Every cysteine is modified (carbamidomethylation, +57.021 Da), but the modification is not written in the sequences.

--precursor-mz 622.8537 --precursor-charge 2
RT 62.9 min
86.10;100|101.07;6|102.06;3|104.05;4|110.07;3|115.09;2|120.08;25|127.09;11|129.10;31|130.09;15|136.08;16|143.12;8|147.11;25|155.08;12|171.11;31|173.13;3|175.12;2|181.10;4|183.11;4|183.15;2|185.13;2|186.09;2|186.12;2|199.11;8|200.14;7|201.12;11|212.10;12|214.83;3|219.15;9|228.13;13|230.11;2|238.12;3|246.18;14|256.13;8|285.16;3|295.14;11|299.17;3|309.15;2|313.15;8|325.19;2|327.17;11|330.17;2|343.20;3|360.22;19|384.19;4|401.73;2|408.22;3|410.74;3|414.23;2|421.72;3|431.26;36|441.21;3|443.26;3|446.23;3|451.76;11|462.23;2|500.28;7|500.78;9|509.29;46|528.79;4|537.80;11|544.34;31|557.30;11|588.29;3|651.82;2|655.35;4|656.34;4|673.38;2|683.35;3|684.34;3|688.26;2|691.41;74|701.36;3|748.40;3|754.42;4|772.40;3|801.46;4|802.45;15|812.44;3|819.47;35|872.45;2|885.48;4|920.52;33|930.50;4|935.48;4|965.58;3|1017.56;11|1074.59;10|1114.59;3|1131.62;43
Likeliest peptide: IGGPTQFLANVK [99%]
PTMs: none
Organism: Nasonia vitripennis
Residues the ladder does not order: none
Peak assignments:
86.10 Imm-L/I
101.07 Imm-Q
120.08 Imm-F
127.09 GP-CO internal
129.10 y1-H2O
130.09 y1-NH3
143.12 a2
147.11 y1
155.08 GP internal
171.11 b2
181.10 PT-H2O internal
185.13 LA internal
186.09 AN internal
199.11 PT internal
200.14 a3
212.10 GGP internal
228.13 b3
230.11 TQ internal
238.12 GPT-H2O internal
246.18 y2
256.13 GPT internal
285.16 ANV internal
299.17 LAN internal
309.15 PTQ-H2O internal
313.15 GGPT internal
325.19 b4
327.17 PTQ internal
343.20 y3-NH3
360.22 y3
384.19 GPTQ internal
408.22 b5-H2O
414.23 y4-NH3
431.26 y4
451.76 y8-H2O++
500.28 y9-H2O++
500.78 y9-NH3++
509.29 y9++
528.79 y10-H2O++
537.80 y10++
544.34 y5
557.30 y11-H2O++
683.35 b7-H2O
691.41 y6
701.36 b7
802.45 y7-NH3
819.47 y7
885.48 b9
920.52 y8
1017.56 y9
1074.59 y10
1114.59 y11-NH3
1131.62 y11

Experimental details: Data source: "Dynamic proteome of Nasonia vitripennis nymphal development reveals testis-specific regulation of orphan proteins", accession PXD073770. Sampled organism(s): Nasonia vitripennis. Proteomic profiling of heads, legs and testes of Nasonia vitripennis males across four successive pupal stages (white, red-eyed white, bicolor, black nymph), with a focus on testis differentiation. Each tissue and stage was sampled as three independent pools of 64 wasps. The proteins were cleaved with trypsin. The spectra were recorded on Q Exactive HF.